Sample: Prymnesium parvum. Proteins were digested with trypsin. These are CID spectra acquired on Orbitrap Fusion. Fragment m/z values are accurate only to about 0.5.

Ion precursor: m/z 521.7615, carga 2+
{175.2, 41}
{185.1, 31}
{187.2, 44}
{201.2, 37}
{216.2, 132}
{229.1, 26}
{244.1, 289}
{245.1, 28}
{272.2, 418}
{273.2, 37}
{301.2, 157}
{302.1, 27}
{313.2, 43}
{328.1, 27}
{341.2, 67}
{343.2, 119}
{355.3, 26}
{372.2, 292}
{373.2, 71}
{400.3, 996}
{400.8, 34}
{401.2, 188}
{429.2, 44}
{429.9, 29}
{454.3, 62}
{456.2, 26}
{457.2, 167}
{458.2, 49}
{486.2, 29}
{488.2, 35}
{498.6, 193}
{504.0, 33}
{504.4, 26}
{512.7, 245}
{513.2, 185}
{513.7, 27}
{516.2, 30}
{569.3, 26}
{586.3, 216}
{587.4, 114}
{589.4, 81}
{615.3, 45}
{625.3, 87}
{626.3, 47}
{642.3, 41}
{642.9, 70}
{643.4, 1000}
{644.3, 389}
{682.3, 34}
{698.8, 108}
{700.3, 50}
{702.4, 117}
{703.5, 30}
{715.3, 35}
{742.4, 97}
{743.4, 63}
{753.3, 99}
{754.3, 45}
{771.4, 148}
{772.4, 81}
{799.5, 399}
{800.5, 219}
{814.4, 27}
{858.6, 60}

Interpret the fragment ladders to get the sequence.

Converting the precursor at m/z 521.7615 (2+) to neutral mass gives 1041.508 Da.

Stepping through the y ions from the C-terminus, beginning from water plus a proton (19.018):
y1 175.2: +156.2 = R
y2 272.2: +97.0 = P
y3 343.2: +71.0 = A
y5 586.3: +243.1 = a gap consistent with D + K/Q, or E + N, or G + W, or R + S
y6 643.4: +57.1 = G
y7 742.4: +99.0 = V
y8 799.5: +57.1 = G
Gap between the last y ion and the whole peptide (MH+): 243.0 = a gap consistent with D + K/Q, or E + N, or G + W, or R + S

b series from the N-terminal end, starting value H+ (1.007):
b2 244.1: +243.1 = a gap consistent with D + K/Q, or E + N, or G + W, or R + S
b3 301.2: +57.1 = G
b ion 457.2: +156.0 = a gap consistent with R, or G + V
b ion 700.3: +243.1 = a gap consistent with D + K/Q, or E + N, or G + W, or R + S
b ion 771.4: +71.1 = A
Whole peptide (MH+, less water) minus the last b ion: 253.1 = a gap consistent with P + R

From these steps alone: {243.1}GVG{243.1}APR.

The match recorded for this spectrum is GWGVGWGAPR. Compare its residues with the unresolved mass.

GW weighs 243.101, for the gap of 243.1.
WG weighs 243.101, for the gap of 243.1.
Total: 1041.514 Da calculated, 1041.508 Da from the precursor.

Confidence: 99%
Interpreted peaks: y1 = 175.2; y2 = 272.2; y3 = 343.2; y5 = 586.3; y6 = 643.4; y7 = 742.4; y8 = 799.5; b2 = 244.1; b3 = 301.2; b5 = 457.2; b7 = 700.3; b8 = 771.4; y5-NH3 = 569.3; b6-H2O = 625.3; b7-H2O = 682.3; b8-H2O = 753.3; a2 = 216.2; a4 = 372.2; a5 = 429.2; y4 or b4 = 400.3; precursor-H2O(2+) = 512.7; b5 13C = 458.2; y6 13C = 644.3; b8-H2O 13C = 754.3; b8 13C = 772.4; y8 13C = 800.5